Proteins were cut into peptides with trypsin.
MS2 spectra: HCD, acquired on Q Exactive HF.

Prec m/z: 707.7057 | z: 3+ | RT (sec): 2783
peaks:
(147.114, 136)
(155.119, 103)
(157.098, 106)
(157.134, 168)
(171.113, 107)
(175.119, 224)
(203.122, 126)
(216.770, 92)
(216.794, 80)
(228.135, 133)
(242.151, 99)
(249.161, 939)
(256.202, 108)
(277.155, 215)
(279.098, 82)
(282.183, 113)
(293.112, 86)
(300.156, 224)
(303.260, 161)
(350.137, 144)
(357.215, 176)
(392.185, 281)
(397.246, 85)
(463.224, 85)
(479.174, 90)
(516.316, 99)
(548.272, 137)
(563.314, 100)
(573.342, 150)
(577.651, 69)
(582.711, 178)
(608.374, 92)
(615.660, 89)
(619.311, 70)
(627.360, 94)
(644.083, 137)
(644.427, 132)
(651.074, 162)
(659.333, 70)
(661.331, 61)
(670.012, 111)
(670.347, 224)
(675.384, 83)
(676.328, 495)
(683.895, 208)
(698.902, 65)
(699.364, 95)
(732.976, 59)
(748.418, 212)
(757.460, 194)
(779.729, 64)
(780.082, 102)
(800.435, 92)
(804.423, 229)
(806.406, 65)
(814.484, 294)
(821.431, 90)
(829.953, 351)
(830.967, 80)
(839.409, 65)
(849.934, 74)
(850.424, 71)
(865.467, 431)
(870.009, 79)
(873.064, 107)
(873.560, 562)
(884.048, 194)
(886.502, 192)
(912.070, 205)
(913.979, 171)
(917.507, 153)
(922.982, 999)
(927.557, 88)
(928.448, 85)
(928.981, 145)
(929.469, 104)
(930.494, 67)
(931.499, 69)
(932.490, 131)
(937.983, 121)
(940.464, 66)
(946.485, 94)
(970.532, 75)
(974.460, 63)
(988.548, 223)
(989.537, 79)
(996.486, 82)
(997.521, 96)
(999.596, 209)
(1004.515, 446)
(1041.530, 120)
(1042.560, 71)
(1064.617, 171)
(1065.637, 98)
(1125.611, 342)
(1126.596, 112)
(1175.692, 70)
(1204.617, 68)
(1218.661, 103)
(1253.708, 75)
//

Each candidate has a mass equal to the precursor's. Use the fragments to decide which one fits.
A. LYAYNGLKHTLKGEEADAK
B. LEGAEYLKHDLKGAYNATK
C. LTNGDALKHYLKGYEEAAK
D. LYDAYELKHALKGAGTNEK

D fits best.

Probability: 99%
Interpreted peaks: y1 = 147.11; a2 = 249.16; b2 = 277.16; internal YD = 279.10; internal YE = 293.11; internal YDA = 350.14; b3 = 392.19; b4 = 463.22; y5 = 548.27; y11++ = 563.31; y17+++ = 615.66; y6 = 619.31; y12++ = 627.36; y18+++ = 670.01; y18+++ isotope = 670.35; y13-NH3++ = 675.38; y7 = 676.33; y13++ = 683.90; y14++ = 748.42; y8 = 804.42; y15-NH3++ = 821.43; y15++ = 829.95; y16++ = 865.47; y17-H2O++ = 913.98; y9 = 917.51; y17++ = 922.98; y10-H2O = 970.53; y10 = 988.55; b8 = 996.49; y18++ = 1004.52; y11 = 1125.61; b10 = 1204.62; y12 = 1253.71